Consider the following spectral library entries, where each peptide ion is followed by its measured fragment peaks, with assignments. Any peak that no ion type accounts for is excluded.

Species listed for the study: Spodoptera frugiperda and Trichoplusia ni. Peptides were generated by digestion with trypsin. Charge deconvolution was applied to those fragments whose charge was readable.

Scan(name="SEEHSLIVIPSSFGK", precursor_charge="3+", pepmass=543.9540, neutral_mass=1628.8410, peak_list=[(622.320,1.00,"y6"),(796.384,0.44,"b7"),(895.453,0.41,"b8"),(683.300,0.19,"b6"),(665.291,0.11,"b6-18"),(525.268,0.09,"y5"),(768.389,0.08,"a7"),(735.404,0.08,"y7"),(570.217,0.06,"b5"),(351.203,0.05,"y3"),(438.237,0.04,"y4"),(204.134,0.04,"y2"),(877.442,0.03,"b8-18"),(655.303,0.03,"a6"),(120.081,0.03,"Imm-F"),(129.102,0.03,"y1-18"),(834.473,0.02,"y8"),(483.182,0.02,"b4"),(778.380,0.02,"b7-18"),(867.459,0.01,"a8"),(186.124,0.01,"y2-18"),(185.092,0.01,"int(PS)"),(147.113,0.01,"y1")])
Reliability: 99%

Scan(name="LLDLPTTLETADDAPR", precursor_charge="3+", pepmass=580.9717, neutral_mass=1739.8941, peak_list=[(745.348,1.00,"y7"),(573.263,0.84,"y5"),(874.392,0.76,"y8"),(644.302,0.61,"y6"),(343.208,0.60,"y3"),(342.202,0.47,"b3"),(458.236,0.42,"y4"),(199.181,0.40,"a2"),(856.380,0.37,"y8-18"),(1268.611,0.27,"y12-18"),(754.437,0.22,"b7"),(736.432,0.21,"b7-18"),(227.175,0.19,"b2"),(272.172,0.17,"y2"),(987.471,0.16,"y9"),(282.145,0.16,"int(PTT-18)"),(1088.530,0.15,"y10"),(455.287,0.14,"b4"),(1070.509,0.13,"y10-18"),(255.145,0.11,"y2-17"),(215.139,0.10,"int(TL)"),(300.155,0.09,"int(PTT)"),(643.815,0.08,"y12^2"),(199.108,0.08,"int(PT)"),(969.470,0.08,"y9-18"),(427.293,0.07,"a4"),(1171.560,0.07,"y11-18"),(171.113,0.07,"int(PT-28)"),(229.119,0.07,"int(LD)"),(243.135,0.06,"int(LE)"),(542.284,0.06,"int(PTTLE)"),(867.526,0.06,"b8"),(173.092,0.06,"int(TA)"),(201.123,0.04,"int(LD-28)"),(181.097,0.04,"int(PT-18)"),(175.119,0.03,"y1"),(145.097,0.03,"int(TA-28)"),(726.441,0.02,"a7"),(187.145,0.02,"int(TL-28)"),(849.503,0.02,"b8-18")])
Reliability: 99%

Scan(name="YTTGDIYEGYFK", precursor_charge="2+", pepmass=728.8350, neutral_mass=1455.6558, peak_list=[(136.076,1.00,"Imm-Y"),(806.375,0.76,"y6"),(237.124,0.67,"a2"),(1091.504,0.65,"y9"),(1192.545,0.61,"y10"),(514.264,0.43,"y4"),(919.458,0.32,"y7"),(643.312,0.29,"y5"),(294.182,0.21,"y2"),(247.108,0.21,"b2-18"),(265.119,0.20,"b2"),(1293.591,0.18,"y11"),(274.104,0.11,"int(TGD)"),(147.113,0.11,"y1"),(129.102,0.09,"y1-18"),(1034.482,0.07,"y8"),(350.137,0.06,"int(YEG)"),(130.086,0.06,"y1-17"),(159.076,0.05,"int(TG)"),(120.081,0.05,"Imm-F")])
Reliability: 99%

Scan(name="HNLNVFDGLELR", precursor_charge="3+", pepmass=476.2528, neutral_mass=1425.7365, peak_list=[(702.379,1.00,"y6"),(120.081,0.85,"Imm-F"),(578.306,0.71,"b5"),(587.352,0.70,"y5"),(479.237,0.68,"b4"),(849.451,0.26,"y7"),(417.245,0.25,"y3"),(288.205,0.21,"y2"),(550.310,0.21,"a5"),(252.110,0.21,"b2"),(365.194,0.12,"b3"),(175.119,0.12,"y1"),(684.374,0.07,"y6-18"),(347.184,0.06,"b3-18"),(530.328,0.05,"y4"),(263.105,0.04,"int(FD)"),(451.240,0.04,"a4"),(240.123,0.04,"b4^2"),(158.092,0.03,"y1-17")])
Reliability: 99%